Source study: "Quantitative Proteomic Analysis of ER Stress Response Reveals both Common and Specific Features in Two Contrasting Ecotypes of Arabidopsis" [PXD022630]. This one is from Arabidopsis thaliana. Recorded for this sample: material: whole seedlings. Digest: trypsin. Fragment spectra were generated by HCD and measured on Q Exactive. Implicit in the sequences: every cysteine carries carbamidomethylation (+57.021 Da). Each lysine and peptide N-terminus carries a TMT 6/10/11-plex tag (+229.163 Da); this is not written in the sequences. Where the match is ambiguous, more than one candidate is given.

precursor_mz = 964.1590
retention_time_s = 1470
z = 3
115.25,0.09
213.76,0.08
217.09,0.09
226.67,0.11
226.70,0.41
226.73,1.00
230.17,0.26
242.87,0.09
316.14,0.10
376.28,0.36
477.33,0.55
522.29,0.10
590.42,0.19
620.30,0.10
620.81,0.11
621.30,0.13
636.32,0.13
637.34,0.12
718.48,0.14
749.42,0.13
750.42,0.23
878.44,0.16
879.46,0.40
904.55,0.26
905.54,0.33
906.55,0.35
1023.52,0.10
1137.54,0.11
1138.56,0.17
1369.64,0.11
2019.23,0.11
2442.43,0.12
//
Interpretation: EYNLEGSDTESTGSSSIGEQITK (high)
Modified residues: only the fixed ones
Theoretical neutral mass: 2889.4133 Da
Matched intensity: 36%
Observed mass: 2889.455 Da
Interpreted peaks: 376.28 y(1) | 477.33 y(2) | 590.42 y(3) | 718.48 y(4) | 904.55 y(6) | 522.29 b(2) | 636.32 b(3) | 749.42 b(4) | 878.44 b(5) | 1137.54 b(8) | 230.17 whole tag